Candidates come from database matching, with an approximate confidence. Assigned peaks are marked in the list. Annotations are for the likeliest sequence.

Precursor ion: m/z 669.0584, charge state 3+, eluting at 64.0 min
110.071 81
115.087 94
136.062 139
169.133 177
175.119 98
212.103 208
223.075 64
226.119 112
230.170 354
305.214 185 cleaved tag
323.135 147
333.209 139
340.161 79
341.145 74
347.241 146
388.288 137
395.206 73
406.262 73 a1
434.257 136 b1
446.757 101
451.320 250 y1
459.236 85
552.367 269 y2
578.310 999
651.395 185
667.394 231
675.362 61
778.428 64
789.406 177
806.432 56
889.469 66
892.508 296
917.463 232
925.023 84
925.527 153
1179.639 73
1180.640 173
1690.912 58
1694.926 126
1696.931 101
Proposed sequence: [TMTpro]-EVTEEEK[TMTpro]TK[TMTpro] (confidence 90%)
Modified residues: a TMTpro tag on the N-terminus, a TMTpro tag on K7 and a TMTpro tag on K9 | Chemical formula: C69[13C]21H152N14[15N]6O29 | Monoisotopic mass: 2004.1561 Da | Backbone bonds with an ion: 3 of 8 | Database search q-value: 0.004 | Source protein: Histone deacetylase 1 (HDAC1, Q13547) | Precursor neutral mass: 2004.153 Da
Probable second peptide in the scan: [TMTpro]-TGDPNQPVPQDTK[TMTpro] [z=3] - b3 578.31, y3 667.39, b4 675.36, b5 789.41, y5 892.51, b6 917.46

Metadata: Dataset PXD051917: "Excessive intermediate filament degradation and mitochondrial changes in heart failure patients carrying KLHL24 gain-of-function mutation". Biological source: Homo sapiens. The protease used was trypsin. Spectra from Orbitrap Exploris 480, fragmentation method HCD.